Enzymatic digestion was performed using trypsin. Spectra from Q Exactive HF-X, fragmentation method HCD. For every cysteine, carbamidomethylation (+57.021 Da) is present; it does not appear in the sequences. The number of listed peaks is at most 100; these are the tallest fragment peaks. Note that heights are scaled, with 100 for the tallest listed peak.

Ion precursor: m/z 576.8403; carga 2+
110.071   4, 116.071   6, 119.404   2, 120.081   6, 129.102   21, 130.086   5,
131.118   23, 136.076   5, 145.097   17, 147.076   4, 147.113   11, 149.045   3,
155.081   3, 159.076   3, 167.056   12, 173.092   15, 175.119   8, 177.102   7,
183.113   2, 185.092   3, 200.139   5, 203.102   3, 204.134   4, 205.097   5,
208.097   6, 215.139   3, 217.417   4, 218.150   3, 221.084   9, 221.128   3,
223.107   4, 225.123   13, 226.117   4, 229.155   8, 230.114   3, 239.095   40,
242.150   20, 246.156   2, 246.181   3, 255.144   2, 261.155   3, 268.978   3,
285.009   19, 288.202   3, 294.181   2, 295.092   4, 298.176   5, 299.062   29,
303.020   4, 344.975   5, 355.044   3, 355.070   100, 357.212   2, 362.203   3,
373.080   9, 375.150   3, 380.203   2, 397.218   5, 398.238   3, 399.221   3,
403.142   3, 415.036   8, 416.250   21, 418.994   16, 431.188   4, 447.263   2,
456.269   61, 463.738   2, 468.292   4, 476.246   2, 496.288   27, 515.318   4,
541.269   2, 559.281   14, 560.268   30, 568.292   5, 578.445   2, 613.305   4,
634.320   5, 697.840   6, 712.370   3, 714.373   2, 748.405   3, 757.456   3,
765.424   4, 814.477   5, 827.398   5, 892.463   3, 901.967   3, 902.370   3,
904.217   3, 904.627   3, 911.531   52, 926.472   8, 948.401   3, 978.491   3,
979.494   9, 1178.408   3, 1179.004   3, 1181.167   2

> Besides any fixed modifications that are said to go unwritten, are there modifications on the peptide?
Yes. Present: a diglycine remnant of ubiquitin on K5.

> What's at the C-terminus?
K (lysine).

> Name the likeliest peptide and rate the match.
LQPGK(+114.04)VPTAK, 99%

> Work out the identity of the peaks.
456.269 is y8^2, 911.531 is y8, 496.288 is internal PGK(+114.04)V, 129.102 is y1-H2O, 416.250 is y4, 242.150 is b2, 225.123 is b2-NH3, 147.113 is y1, 130.086 is y1-NH3, 298.176 is internal VPT, 814.477 is y7, 397.218 is internal PGK(+114.04), 200.139 is y2-H2O, 515.318 is y5, 218.150 is y2, 398.238 is y4-H2O, 399.221 is y4-NH3, 757.456 is y6, 447.263 is y8-H2O^2
Likely interfering peptide: QVVDVHTEAR (2+), giving 175.119 is y1, 246.156 is y2, 476.246 is y4, 613.305 is y5, 712.370 is y6, 827.398 is y7, 926.472 is y8